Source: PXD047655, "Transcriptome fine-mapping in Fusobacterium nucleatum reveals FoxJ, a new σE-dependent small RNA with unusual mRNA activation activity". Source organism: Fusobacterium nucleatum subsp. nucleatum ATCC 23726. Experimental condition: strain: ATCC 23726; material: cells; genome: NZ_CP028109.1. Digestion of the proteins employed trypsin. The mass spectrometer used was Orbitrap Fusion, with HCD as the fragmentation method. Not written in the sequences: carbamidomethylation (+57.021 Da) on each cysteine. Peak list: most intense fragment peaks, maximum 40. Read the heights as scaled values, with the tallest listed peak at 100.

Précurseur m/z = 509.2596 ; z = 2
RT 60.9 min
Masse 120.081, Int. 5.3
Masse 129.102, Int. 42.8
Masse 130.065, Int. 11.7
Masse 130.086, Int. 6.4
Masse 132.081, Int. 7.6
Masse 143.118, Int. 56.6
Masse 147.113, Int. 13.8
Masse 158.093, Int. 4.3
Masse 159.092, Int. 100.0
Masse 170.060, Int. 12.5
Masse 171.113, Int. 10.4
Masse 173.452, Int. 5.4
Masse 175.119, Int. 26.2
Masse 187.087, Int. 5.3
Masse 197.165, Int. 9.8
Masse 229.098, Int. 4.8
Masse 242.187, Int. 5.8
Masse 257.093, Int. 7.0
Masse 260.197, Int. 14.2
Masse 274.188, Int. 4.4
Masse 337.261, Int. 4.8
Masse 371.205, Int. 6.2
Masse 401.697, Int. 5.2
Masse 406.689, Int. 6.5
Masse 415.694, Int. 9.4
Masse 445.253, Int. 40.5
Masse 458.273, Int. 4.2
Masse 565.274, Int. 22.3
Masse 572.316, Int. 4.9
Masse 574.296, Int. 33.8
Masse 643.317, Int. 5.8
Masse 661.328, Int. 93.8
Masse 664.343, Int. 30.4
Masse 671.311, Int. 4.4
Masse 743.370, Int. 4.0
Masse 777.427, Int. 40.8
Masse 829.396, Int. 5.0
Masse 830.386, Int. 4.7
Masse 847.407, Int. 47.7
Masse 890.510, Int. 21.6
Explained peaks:
175.119  y1
274.188  y2
445.253  y4
574.296  y5
661.328  y6
847.407  y7
171.113  b2
158.093  y1-NH3
371.205  y3-NH3
643.317  y6-H2O
829.396  y7-H2O
830.386  y7-NH3
415.694  y7-NH3(2+)
143.118  a2
159.092  imm. W
Top candidate: GIWSEGNVR (secure, 99%)
Modifications: none; Calculated mass: 1016.5039 Da; Error: +0.7 ppm; Matched intensity: 60%; Bond coverage: 6 of 8; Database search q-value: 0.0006; Protein: Thymidylate synthase (thyA, Q8RGP6); Species: Fusobacterium nucleatum; Observed mass: 1016.505 Da; Order not fixed by the main ion series: G1-I2, G6-N7
Likely also present: KLIVGGFER (2+), giving b2 242.187, y5 565.274, y6 664.343, y7 777.427, y8 890.510